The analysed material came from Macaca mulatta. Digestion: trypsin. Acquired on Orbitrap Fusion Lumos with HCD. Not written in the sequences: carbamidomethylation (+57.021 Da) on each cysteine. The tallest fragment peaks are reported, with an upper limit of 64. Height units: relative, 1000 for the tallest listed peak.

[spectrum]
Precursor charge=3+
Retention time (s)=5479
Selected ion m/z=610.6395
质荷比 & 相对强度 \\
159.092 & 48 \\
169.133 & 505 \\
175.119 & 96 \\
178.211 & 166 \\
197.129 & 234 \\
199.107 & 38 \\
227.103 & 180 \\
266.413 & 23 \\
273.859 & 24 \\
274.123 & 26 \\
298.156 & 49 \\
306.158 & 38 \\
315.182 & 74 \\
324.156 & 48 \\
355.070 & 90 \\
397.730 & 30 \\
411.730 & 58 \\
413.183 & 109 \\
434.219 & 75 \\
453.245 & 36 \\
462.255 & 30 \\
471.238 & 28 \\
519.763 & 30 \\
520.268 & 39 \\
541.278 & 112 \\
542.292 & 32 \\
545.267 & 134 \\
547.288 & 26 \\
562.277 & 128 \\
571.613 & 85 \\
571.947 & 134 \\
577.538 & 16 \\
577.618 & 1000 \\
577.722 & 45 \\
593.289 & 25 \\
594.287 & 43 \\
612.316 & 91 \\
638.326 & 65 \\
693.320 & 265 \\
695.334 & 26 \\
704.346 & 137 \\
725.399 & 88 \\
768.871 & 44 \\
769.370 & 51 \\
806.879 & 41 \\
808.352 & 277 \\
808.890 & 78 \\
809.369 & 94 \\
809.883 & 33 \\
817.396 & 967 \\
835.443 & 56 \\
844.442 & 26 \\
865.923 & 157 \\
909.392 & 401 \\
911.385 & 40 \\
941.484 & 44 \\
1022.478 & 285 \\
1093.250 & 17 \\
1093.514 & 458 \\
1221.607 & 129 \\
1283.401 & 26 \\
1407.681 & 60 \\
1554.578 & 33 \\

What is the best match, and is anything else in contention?
VPPEWKALTDMQQMR (99%)

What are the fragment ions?
- y14 3+, 577.618
- y13 2+, 817.396
- a2, 169.133
- y9, 1093.514
- y7, 909.392
- y8, 1022.478
- y6, 808.352
- y5, 693.320
- b2, 197.129
- int(PE), 227.103
- y14 2+, 865.923
- y11 2+, 704.346
- y13 3+, 545.267
- y10, 1221.607
- y4, 562.277
- int(PEWK), 541.278
- int(PEW), 413.183
- y1, 175.119
- int(PEWKA), 612.316
- int(PEWKAL), 725.399
- y13-NH3 2+, 808.890
- y3, 434.219
- int(WK), 315.182
- int(PPEWK), 638.326
- y11, 1407.681
- y12 2+ isotope, 769.370
- W immonium, 159.092
- int(PPE), 324.156
- y12 2+, 768.871
- int(PE-CO), 199.107
- y2, 306.158